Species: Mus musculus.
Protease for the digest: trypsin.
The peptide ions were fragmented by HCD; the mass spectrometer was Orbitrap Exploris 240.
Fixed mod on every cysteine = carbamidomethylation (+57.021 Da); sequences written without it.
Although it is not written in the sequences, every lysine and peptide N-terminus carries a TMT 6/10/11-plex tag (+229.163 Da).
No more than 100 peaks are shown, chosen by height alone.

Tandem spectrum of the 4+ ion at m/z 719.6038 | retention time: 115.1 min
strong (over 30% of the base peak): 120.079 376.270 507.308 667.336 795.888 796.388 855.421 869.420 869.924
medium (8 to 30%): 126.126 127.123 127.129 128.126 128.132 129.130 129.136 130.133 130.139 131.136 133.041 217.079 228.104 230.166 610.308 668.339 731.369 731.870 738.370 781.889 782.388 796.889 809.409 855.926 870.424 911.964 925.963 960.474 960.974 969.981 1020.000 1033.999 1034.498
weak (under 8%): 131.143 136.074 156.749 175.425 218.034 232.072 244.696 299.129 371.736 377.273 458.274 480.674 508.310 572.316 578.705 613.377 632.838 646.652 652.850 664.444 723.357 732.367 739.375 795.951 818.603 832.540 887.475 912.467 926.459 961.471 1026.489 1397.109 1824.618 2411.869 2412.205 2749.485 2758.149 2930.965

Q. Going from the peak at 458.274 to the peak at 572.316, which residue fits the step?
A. A residue mass of 114.043, that of asparagine (N), matches the observed gap of 114.042.

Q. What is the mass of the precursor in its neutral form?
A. It comes to 2874.386 Da, via (m/z − 1.00728) × 4.

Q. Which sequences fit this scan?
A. LDNFSQREIEEFLSEAACMK (confident, 99%)

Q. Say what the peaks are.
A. 120.079 immonium F, 126.126 reporter, 127.123 reporter, 127.129 reporter, 128.126 reporter, 128.132 reporter, 129.130 reporter, 129.136 reporter, 130.133 reporter, 130.139 reporter, 131.136 reporter, 131.143 reporter, 133.041 immonium C(cam), 217.079 internal-SE, 230.166 intact tag, 232.072 internal-AC, 376.270 y1, 377.273 y1 iso1, 458.274 b2, 507.308 y2, 508.310 y2 iso1, 572.316 b3, 610.308 b8^2, 667.336 y3, 668.339 y3 iso1, 731.369 b10^2, 731.870 b10^2 iso1, 732.367 b10^2 iso2, 738.370 y4, 739.375 y4 iso1, 795.888 b11^2, 796.388 b11^2 iso1, 796.889 b11^2 iso2, 809.409 y5, 869.420 b12^2, 869.924 b12^2 iso1, 870.424 b12^2 iso2, 925.963 b13^2, 926.459 b13^2 iso1, 960.474 b14-H2O^2, 960.974 b14-H2O^2 iso1, 961.471 b14-H2O^2 iso2, 1026.489 y15-H2O^2, 1033.999 b15^2, 1034.498 b15^2 iso1